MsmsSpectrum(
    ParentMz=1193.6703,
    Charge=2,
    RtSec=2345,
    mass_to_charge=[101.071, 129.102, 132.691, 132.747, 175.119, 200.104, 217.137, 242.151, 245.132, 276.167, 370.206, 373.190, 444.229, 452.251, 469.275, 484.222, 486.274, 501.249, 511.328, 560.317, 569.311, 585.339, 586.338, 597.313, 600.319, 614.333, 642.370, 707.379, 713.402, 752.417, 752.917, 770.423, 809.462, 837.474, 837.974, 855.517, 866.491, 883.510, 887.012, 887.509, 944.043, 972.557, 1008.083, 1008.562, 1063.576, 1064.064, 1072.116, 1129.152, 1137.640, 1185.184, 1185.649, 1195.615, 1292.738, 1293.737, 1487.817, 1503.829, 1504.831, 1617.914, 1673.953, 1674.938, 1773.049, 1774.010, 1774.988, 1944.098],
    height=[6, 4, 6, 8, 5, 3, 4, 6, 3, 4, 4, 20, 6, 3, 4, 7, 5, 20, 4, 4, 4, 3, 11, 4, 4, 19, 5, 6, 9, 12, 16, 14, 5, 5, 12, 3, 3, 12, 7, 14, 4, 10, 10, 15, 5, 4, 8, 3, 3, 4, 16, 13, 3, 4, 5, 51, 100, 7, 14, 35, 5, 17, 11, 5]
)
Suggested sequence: MLQAGIVGLPNVGKSTLFNAVTR
Probability correct: 0.99
Also possible: none close
Mods: none; Calculated mass: 2385.3202 Da; Mass error: +2.4 ppm; Intensity explained: 40%; Backbone bonds with an ion: 13 of 22; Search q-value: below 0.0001; Protein: Ribosome-binding ATPase YchF (ychF, B2UNH1); Protein's organism: Akkermansia muciniphila; Measured neutral mass: 2385.326 Da; Residues whose order the peaks leave open: M1-L2, P10-N11, V12-L17, N19-V21
Explained peaks:
175.119 → y(1)
276.167 → y(2)
560.317 → y(5)
707.379 → y(6)
1292.738 → y(12)
1503.829 → y(14)
752.417 → y(14)^2
837.474 → y(16)^2
887.012 → y(17)^2
245.132 → b(2)
373.190 → b(3)
444.229 → b(4)
501.249 → b(5)
614.333 → b(6)
713.402 → b(7)
770.423 → b(8)
883.510 → b(9)
484.222 → b(5)-17
597.313 → b(6)-17
217.137 → a(2)
586.338 → a(6)
855.517 → a(9)
242.151 → int AGI
101.071 → imm(Q)
752.917 → y(14)^2 13C
1293.737 → y(12) 13C

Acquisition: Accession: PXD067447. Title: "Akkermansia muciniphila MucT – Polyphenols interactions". Taxon: Akkermansia muciniphila ATCC BAA-835. The sample: strain: MucT (ATCC BAA-835); material: cells; medium: basal medium; treatment: vehicle control; time: 21 h. Proteolytic enzyme: trypsin. Fragmentation was carried out by HCD, with Orbitrap Exploris 480 as the instrument.